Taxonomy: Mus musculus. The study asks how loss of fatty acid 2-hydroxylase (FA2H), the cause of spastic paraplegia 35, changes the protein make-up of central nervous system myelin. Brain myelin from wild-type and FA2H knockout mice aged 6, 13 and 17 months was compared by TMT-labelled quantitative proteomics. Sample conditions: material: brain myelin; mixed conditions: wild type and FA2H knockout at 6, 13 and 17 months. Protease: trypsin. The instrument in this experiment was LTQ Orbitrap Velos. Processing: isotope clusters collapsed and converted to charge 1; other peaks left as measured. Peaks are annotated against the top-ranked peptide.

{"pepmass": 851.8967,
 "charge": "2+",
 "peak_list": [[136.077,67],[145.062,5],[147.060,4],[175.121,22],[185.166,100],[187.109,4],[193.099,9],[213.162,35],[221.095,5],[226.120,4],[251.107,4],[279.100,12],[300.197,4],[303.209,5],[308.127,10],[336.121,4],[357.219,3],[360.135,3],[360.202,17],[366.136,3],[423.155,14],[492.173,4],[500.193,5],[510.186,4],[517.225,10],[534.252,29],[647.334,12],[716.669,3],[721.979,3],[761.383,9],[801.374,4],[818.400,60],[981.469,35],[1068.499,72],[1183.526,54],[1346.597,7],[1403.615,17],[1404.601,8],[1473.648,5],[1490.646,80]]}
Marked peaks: 175.121 y(1), 360.202 y(3), 534.252 y(4), 647.334 y(5), 761.383 y(6), 818.400 y(7), 981.469 y(8), 1068.499 y(9), 1183.526 y(10), 1346.597 y(11), 1403.615 y(12), 1490.646 y(13), 213.162 b(2), 300.197 b(3), 357.219 b(4), 517.225 y(4)-NH3, 801.374 y(7)-NH3, 185.166 a(2), 145.062 int(SG), 187.109 int(VS), 193.099 int(GY-CO), 221.095 int(GY), 251.107 int(SY), 279.100 int(YD), 308.127 int(SGY), 336.121 int(GYD), 360.135 int(C(pam)GQ), 423.155 int(SGYD), 136.077 Y immonium
Best hit: LVSGYDSYGNIC(pam)GQR, 99%
Modified residues: propionamide on C12
Precursor error: +0.5 ppm
Intensity explained: 93%
Bonds covered: 12 of 14
Protein: Choline transporter-like protein 1 (Slc44a1, Q6X893)
Residues: 57-71
Order not shown by the fragments: L1-V2, G13-Q14